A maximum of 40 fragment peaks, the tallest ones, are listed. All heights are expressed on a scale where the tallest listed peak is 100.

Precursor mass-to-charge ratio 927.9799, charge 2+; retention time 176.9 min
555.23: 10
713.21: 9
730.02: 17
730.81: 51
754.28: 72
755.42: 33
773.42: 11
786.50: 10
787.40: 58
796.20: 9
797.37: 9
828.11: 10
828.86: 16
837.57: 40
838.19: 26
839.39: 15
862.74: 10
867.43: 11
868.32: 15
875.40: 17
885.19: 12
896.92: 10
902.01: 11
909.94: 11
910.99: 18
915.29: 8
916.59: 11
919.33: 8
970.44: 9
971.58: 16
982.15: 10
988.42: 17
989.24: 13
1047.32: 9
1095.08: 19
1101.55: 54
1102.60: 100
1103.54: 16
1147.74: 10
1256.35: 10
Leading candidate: [TMT6plex]-PSSMLENLPNFLTY
Chance of being right: 60%
Assigned peaks:
* 754.28 = y6
* 1101.55 = b8
* 755.42 = y6 isotope
* 988.42 = b7
* 989.24 = b7 isotope
* 867.43 = y7
* 970.44 = b7-H2O

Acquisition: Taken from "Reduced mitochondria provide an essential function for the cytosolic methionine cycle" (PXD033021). The material is from Paratrimastix pyriformis. The sample: material: cells; tmt channels: differential centrifugation subcellular fractions (LOPIT). Digestion: trypsin. Instrument = Orbitrap Fusion; fragmentation = CID. Fragment masses are of low resolution, good to about 0.5 m/z.